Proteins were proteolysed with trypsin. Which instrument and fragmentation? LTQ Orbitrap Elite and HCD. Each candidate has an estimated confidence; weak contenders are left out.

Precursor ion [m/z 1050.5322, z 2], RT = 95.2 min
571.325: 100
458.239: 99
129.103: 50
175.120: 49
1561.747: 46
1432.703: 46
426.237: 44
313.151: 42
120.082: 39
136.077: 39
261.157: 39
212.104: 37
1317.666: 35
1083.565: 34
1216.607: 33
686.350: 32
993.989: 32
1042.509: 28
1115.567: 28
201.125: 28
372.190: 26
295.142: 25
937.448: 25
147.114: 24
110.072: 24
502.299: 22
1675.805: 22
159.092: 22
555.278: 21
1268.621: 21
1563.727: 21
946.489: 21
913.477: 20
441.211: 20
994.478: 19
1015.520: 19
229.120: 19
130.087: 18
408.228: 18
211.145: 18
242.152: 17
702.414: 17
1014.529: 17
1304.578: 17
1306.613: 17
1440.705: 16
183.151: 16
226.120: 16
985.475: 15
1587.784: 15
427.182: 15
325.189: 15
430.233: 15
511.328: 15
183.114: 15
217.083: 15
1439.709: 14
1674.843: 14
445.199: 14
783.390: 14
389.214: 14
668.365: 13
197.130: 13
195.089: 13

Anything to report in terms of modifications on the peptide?
No modifications to list.

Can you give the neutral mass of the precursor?
Evaluating 2 × (m/z − 1.00728) gives 2099.050 Da.

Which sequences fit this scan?
IPNTLEDTTTTNIDLPGER 99%

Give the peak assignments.
y1+ = 175.12 | a2+ = 183.15 | b2+ = 211.15 | internal-PN = 212.10 | internal-DT = 217.08 | internal-PNT-H2O = 295.14 | internal-PNT = 313.15 | b3+ = 325.19 | b4-H2O+ = 408.23 | b4+ = 426.24 | internal-TTNI = 430.23 | y4-NH3+ = 441.21 | y4+ = 458.24 | internal-PNTLE = 555.28 | y5+ = 571.33 | b6+ = 668.37 | y6+ = 686.35 | b7+ = 783.39 | y8+ = 913.48 | b9+ = 985.48 | y18++ = 993.99 | y9+ = 1014.53 | y10+ = 1115.57 | y11+ = 1216.61 | y12+ = 1317.67 | y13+ = 1432.70 | y14+ = 1561.75 | y15+ = 1674.84
Looks chimeric with: EVTDAFENLHEDSILQNK (2+), giving y1+ = 147.11 | b2+ = 229.12 | y2+ = 261.16 | y3+ = 389.21 | y4+ = 502.30 | y6+ = 702.41 | y8+ = 946.49